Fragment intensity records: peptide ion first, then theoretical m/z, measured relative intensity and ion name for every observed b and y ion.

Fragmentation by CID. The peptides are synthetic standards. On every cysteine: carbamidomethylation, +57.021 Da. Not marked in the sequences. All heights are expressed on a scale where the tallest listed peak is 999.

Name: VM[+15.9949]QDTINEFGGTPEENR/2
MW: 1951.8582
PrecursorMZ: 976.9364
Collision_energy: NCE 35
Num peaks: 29
289.162 20 y(2)
375.170 20 b(3)
418.204 70 y(3)
490.197 50 b(4)
547.247 20 y(4)
591.244 20 b(5)
644.300 999 y(5)
704.328 120 b(6)
745.348 120 y(6)
802.369 180 y(7)
818.371 60 b(7)
853.884 130 y(15)++
859.390 500 y(8)
927.402 40 y(16)++
947.414 140 b(8)
1006.459 290 y(9)
1094.482 160 b(9)
1135.501 140 y(10)
1151.504 60 b(10)
1208.525 50 b(11)
1249.544 370 y(11)
1309.573 320 b(12)
1362.628 60 y(12)
1463.676 60 y(13)
1535.668 30 b(14)
1578.703 40 y(14)
1664.711 20 b(15)
1706.762 30 y(15)
1778.754 20 b(16)

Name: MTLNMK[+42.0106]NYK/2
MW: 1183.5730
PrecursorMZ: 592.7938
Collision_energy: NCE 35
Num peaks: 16
233.095 220 b(2)
310.176 180 y(2)
346.180 40 b(3)
420.208 20 y(6)++
424.219 400 y(3)
460.222 180 b(4)
476.750 679 y(7)++
519.741 20 b(8)++
527.273 190 y(8)++
725.365 500 y(5)
761.368 140 b(6)
839.408 989 y(6)
875.411 80 b(7)
952.492 999 y(7)
1038.475 80 b(8)
1053.540 250 y(8)

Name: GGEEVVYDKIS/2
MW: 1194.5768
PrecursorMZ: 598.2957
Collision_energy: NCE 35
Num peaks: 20
219.134 30 y(2)
244.093 20 b(3)
347.229 20 y(3)
373.135 20 b(4)
462.256 50 y(4)
472.204 100 b(5)
476.753 10 y(8)++
489.232 130 b(9)++
541.274 20 y(9)++
545.774 999 b(10)++
569.785 20 y(10)++
571.272 150 b(6)
625.319 150 y(5)
724.388 150 y(6)
734.336 50 b(7)
823.456 30 y(7)
849.362 40 b(8)
952.499 10 y(8)
977.457 559 b(9)
1090.542 230 b(10)

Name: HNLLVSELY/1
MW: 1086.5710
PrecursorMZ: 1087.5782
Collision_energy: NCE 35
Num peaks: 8
365.193 40 b(3)
478.277 130 b(4)
577.346 310 b(5)
664.378 60 b(6)
723.392 10 y(6)
793.420 350 b(7)
836.476 20 y(7)
906.504 999 b(8)

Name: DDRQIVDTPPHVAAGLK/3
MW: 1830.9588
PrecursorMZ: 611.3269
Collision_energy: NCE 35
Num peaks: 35
317.218 20 y(3)
348.214 160 y(7)++
387.162 20 b(3)
388.255 30 y(4)
396.740 190 y(8)++
421.704 20 b(7)++
445.266 619 y(9)++
459.293 80 y(5)
472.228 60 b(8)++
495.790 849 y(10)++
515.221 40 b(4)
520.754 40 b(9)++
553.304 50 y(11)++
558.361 140 y(6)
569.280 40 b(10)++
602.838 120 y(12)++
628.305 140 b(5)
637.810 90 b(11)++
659.380 20 y(13)++
687.344 80 b(12)++
695.420 150 y(7)
722.863 40 b(13)++
723.409 50 y(14)++
727.373 200 b(6)
758.381 60 b(14)++
786.892 100 b(15)++
792.473 589 y(8)
801.460 30 y(15)++
842.400 999 b(7)
843.434 619 b(16)++
858.973 20 y(16)++
889.525 190 y(9)
943.448 330 b(8)
990.573 20 y(10)
1105.600 30 y(11)

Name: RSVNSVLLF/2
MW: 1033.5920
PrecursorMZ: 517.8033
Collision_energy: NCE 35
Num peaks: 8
166.086 70 y(1)
279.170 130 y(2)
378.722 250 b(7)++
392.254 50 y(3)
435.264 999 b(8)++
643.352 100 b(6)
756.436 400 b(7)
869.520 240 b(8)